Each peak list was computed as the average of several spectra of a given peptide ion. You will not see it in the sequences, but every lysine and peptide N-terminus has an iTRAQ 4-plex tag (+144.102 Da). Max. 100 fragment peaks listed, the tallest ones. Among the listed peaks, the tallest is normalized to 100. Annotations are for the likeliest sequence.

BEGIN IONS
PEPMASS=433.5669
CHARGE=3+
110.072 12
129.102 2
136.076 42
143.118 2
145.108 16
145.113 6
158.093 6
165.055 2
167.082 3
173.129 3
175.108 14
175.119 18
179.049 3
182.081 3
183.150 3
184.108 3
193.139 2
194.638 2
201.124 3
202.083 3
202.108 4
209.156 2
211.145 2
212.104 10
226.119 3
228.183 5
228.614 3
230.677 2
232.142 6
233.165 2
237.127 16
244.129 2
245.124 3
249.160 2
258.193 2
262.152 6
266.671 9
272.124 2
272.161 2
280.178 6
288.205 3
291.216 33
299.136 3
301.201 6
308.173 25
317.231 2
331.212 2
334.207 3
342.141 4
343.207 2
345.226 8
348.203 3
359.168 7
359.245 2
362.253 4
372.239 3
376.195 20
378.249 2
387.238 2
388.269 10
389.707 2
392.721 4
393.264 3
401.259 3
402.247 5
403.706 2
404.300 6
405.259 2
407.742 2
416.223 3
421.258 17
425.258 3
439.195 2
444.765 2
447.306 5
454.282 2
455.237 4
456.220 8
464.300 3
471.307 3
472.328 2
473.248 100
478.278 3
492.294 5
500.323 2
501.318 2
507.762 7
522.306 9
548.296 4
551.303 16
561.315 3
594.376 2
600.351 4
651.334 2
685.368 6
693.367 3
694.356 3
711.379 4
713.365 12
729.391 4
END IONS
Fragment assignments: 175.119: y1; 262.152: y2; 376.195: y3; 473.248: y4; 237.127: y4(2+); 308.173: b1; 421.258: b2; 713.365: b4; 158.093: y1-NH3; 245.124: y2-NH3; 359.168: y3-NH3; 455.237: y4-H2O; 456.220: y4-NH3; 228.614: y4-NH3(2+); 280.178: a1; 393.264: a2; 522.306: a3; 685.368: a4; 183.150: internal IP-CO; 184.108: internal PN-CO; 202.083: internal NS; 211.145: internal IP; 212.104: internal PN; 299.136: internal PNS; 136.076: immonium Y; 145.108: whole tag
Possible sequences:
* YIEYIPNSR (99%)
Modifications: only the fixed ones; Molecular formula: C57[13C]3H91N14[15N]O17; Theoretical neutral mass: 1297.6788 Da; Order taken from the database: E3-Y4

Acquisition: The material is from Plasmodium falciparum. Peptides were fragmented with HCD.